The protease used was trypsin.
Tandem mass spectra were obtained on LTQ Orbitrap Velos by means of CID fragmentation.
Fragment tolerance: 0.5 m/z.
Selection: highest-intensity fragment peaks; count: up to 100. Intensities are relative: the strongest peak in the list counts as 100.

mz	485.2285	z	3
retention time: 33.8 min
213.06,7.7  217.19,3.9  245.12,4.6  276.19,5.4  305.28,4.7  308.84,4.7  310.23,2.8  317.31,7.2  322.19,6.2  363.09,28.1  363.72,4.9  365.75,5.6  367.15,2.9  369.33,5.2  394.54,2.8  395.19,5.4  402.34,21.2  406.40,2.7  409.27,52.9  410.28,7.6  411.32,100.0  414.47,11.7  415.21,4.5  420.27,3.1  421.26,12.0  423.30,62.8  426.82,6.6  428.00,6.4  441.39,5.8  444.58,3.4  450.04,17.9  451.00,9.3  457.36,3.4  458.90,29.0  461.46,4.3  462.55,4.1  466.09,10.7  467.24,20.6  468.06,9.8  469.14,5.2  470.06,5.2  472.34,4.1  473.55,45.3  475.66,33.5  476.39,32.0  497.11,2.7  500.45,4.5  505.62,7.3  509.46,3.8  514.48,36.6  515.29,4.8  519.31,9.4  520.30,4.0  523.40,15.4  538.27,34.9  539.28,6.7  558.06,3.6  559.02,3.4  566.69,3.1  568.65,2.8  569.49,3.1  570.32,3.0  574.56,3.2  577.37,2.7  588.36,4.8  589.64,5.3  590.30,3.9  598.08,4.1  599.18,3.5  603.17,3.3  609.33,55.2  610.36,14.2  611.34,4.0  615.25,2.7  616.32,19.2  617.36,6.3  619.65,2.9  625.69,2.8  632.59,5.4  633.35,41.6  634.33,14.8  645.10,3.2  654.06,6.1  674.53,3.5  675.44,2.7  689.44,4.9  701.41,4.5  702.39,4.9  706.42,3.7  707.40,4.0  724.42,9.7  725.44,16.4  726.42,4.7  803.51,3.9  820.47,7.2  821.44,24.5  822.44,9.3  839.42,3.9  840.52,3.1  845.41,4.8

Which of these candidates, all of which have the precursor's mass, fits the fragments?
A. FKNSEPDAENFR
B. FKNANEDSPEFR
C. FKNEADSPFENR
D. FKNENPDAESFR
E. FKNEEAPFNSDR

D

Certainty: 99%
Interpreted peaks: {"b2": 276.19, "y2": 322.19, "y6 2+": 363.09, "y7-H2O 2+": 402.34, "y3": 409.27, "y3 isotope": 410.28, "y7 2+": 411.32, "b7-H2O 2+": 414.47, "b7 2+": 423.30, "b8 2+": 458.90, "b9-H2O 2+": 514.48, "b4": 519.31, "b9 2+": 523.40, "y4": 538.27, "y4 isotope": 539.28, "y5": 609.33, "y5 isotope": 610.36, "b5-NH3": 616.32, "b5-NH3 isotope": 617.36, "b5": 633.35, "b5 isotope": 634.33, "y6": 724.42, "y7": 821.44, "y7 isotope": 822.44, "b7": 845.41}